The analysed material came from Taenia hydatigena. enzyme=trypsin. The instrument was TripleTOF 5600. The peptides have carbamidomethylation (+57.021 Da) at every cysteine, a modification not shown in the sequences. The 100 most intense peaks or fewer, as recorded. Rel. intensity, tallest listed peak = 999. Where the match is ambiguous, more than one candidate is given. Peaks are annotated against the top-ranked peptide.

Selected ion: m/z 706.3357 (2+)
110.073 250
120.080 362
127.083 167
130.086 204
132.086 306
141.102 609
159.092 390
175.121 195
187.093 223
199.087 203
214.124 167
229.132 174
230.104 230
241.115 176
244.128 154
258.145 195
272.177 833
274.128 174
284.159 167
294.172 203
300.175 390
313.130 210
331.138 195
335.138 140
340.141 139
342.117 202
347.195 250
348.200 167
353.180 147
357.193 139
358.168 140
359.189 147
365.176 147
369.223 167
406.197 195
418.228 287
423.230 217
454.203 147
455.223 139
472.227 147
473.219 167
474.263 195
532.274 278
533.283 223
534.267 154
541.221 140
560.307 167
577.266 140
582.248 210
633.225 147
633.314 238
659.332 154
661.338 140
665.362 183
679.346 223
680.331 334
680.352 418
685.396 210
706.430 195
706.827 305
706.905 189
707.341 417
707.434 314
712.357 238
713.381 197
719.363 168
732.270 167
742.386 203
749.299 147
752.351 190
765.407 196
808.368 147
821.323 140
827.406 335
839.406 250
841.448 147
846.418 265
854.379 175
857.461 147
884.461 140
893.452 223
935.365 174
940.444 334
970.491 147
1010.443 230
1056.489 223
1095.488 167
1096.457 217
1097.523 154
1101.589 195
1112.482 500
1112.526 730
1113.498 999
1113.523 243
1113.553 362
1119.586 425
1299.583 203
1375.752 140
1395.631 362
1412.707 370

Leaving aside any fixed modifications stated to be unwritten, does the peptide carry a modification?
Negative.

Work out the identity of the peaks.
120.080  imm F
130.086  y1-NH3
159.092  imm W
258.145  y2-H2O
272.177  a2
300.175  b2
347.195  y3
357.193  b3
418.228  y4
454.203  b4-H2O
472.227  b4
532.274  y5
661.338  y6-H2O
679.346  y6
940.444  y8
1095.488  y10-NH3
1112.482  y10

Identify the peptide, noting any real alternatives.
LWGDNFFNAAEK, probability 99%